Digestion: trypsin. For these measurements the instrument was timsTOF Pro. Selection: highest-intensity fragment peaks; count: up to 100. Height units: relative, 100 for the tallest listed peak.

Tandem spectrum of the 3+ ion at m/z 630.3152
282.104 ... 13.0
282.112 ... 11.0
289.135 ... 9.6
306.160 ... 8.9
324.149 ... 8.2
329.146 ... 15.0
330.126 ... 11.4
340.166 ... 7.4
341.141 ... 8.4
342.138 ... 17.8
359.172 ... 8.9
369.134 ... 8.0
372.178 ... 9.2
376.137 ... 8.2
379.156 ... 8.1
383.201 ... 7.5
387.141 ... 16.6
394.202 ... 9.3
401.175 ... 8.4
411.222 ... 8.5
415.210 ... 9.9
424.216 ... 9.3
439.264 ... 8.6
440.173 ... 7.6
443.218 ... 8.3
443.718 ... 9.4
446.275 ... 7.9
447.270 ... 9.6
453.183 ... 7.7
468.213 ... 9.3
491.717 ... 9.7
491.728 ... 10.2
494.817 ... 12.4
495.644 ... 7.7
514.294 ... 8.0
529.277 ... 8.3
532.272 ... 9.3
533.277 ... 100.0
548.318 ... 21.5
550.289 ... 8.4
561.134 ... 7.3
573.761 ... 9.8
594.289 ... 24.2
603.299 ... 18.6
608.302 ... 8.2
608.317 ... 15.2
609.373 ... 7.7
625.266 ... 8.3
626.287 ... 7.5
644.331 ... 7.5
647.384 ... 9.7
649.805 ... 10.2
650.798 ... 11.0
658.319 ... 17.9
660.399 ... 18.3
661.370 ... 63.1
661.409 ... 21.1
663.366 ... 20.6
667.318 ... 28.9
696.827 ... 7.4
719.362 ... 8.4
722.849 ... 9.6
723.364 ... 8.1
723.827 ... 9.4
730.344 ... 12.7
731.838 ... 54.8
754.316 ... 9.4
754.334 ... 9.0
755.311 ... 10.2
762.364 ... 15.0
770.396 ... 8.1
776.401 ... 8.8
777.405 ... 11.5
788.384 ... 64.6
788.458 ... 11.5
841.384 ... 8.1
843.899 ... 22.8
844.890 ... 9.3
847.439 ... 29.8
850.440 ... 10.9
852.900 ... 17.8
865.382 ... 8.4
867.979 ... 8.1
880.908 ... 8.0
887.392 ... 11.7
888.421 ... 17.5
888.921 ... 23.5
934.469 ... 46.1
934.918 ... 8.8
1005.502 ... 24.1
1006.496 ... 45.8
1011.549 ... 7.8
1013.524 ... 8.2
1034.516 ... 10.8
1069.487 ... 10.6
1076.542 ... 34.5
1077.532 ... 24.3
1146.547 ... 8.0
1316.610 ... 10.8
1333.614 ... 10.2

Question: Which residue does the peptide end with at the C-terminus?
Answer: Arginine (R)

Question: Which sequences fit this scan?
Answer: LAELEEQAASADKPNFR
Chance of being right: 99%
Other candidates: none

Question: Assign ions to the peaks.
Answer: 415.210 (y(7)-H2O++), 424.216 (y(7)++), 533.277 (y(4)), 594.289 (y(11)-NH3++), 658.319 (y(12)-H2O++), 661.370 (y(5)), 667.318 (y(12)++), 722.849 (y(13)-H2O++), 731.838 (y(13)++), 776.401 (y(6)), 788.384 (y(14)++), 843.899 (y(15)-H2O++), 847.439 (y(7)), 852.900 (y(15)++), 888.421 (y(16)++), 888.921 (y(16)++ M+1), 934.469 (y(8)), 1005.502 (y(9)), 1076.542 (y(10)), 1316.610 (y(12)-NH3), 1333.614 (y(12))

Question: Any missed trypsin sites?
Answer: No missed sites.

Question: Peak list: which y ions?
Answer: y4, y5, y6, y7, y8, y9, y10, y12, y13, y14, y15 and y16.

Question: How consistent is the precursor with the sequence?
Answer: From the calculated m/z, 630.3182, an error of -4.7 ppm follows.